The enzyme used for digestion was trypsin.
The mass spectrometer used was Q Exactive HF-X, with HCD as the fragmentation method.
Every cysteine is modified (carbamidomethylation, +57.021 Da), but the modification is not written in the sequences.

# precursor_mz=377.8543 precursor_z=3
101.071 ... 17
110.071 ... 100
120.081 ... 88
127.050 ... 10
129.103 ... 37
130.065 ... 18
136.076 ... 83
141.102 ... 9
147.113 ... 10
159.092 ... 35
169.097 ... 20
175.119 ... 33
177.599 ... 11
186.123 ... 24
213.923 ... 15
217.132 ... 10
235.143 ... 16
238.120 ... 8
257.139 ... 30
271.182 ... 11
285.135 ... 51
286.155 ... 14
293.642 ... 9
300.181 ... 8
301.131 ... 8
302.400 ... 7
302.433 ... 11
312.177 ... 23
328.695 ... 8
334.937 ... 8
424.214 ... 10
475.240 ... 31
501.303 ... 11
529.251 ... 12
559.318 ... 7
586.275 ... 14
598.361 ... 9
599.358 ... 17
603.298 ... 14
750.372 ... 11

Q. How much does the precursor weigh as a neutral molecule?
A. The expression (m/z − 1.00728) × 3 evaluates to 1130.541 Da.

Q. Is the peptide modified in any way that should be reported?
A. No reportable modification.

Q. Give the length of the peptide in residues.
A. The peptide is 8 residues long.

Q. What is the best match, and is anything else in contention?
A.
  HFPFQYHR, 0.99

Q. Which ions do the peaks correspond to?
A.
110.071 imm(H)
120.081 imm(F)
136.076 imm(Y)
285.135 b2
175.119 y1
475.240 y3
257.139 a2
312.177 y2
101.071 imm(Q)
586.275 y4-NH3
603.298 y4
529.251 b4
750.372 y5
424.214 y6++
293.642 y4-NH3++
301.131 YH internal
238.120 y3++

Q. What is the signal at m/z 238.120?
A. Ion: y3++. m/z: 238.120. Corresponds to the last 3 residues (YHR), charge 2+.

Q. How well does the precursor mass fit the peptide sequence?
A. m/z (calc) = 377.8543; error = +0.1 ppm.